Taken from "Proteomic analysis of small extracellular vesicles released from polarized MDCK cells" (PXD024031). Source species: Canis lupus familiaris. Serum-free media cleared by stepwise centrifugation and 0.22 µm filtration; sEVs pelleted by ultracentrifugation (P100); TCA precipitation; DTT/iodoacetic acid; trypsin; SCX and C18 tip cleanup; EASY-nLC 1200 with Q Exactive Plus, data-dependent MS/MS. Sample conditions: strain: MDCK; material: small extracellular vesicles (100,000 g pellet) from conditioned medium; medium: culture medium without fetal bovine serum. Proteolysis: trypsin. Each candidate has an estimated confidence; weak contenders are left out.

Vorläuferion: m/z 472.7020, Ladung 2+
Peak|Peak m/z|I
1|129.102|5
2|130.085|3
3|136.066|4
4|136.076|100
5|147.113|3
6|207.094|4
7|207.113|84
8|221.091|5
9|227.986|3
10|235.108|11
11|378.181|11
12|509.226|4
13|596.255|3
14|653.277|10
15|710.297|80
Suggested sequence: AYGGSMC(+57.02)AK (prob. 0.99)
PTMs: carbamidomethylation on C7
Calculated mass: 943.3892 Da
Error: +0.3 ppm
Matched intensity: 97%
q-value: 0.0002
Residues whose order the peaks leave open: A1-Y2, C7-A8
Peak identities:
147.113 y1 +K
378.181 y3 +C(+57.02)A
509.226 y4 +M
596.255 y5 +S
653.277 y6 +G
710.297 y7 +G
235.108 b2 +AY
129.102 y1-H2O
130.085 y1-NH3
207.113 a2
221.091 internal YG
136.076 imm Y